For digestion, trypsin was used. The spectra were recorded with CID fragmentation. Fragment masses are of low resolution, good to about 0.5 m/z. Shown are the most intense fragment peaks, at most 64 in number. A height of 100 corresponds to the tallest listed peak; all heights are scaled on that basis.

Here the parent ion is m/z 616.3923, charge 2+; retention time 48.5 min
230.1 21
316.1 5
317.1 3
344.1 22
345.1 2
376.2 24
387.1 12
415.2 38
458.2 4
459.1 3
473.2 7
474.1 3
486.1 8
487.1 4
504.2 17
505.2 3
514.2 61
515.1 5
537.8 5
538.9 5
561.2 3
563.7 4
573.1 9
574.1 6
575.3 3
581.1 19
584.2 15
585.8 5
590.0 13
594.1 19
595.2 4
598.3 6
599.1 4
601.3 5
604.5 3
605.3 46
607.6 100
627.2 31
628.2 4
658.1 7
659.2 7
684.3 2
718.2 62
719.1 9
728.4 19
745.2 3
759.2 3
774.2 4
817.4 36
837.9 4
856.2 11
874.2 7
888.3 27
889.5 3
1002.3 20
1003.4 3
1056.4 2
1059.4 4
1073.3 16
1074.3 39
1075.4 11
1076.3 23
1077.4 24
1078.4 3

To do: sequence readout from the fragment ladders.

The precursor m/z of 616.3923 at charge 2+ translates to a neutral mass of 1230.770 Da.

y ladder, starting at 19.018 for water plus a proton, read from the C-terminus:
y1 376.2: +357.2 = K(+229.16)
y2 504.2: +128.0 = Q
y3 605.3: +101.1 = T
y4 718.2: +112.9 = L/I
y5 817.4: +99.2 = V
y6 888.3: +70.9 = A
Remaining mass between the last y ion and MH+: 343.5 = N with the terminal +229.16

The b ions, taken from the N-terminus, build up from a proton (1.007):
b1 344.1: +343.1 = N with the terminal +229.16
b2 415.2: +71.1 = A
b3 514.2: +99.0 = V
b4 627.2: +113.0 = L/I
b5 728.4: +101.2 = T
b6 856.2: +127.8 = Q
Remaining mass between the last b ion and MH+ - H2O: 357.6 = K(+229.16)

Matched to (+229.16)-NAVLTQK(+229.16), 1230.770 Da calc. The mass differences alone cannot distinguish L from I.

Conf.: firm, 99%
Ions assigned:
  607.6 precursor-H2O 2+
  718.2 y4
  514.2 b3
  605.3 y3
  415.2 b2
  817.4 y5
  627.2 b4
  888.3 y6
  376.2 y1
  344.1 b1
  728.4 b5
  504.2 y2
  387.1 a2
  856.2 b6
  719.1 y4 M+1
  486.1 a3 or y2-H2O
  316.1 a1
  515.1 b3 M+1
  628.2 b4 M+1
  889.5 y6 M+1
  505.2 y2 M+1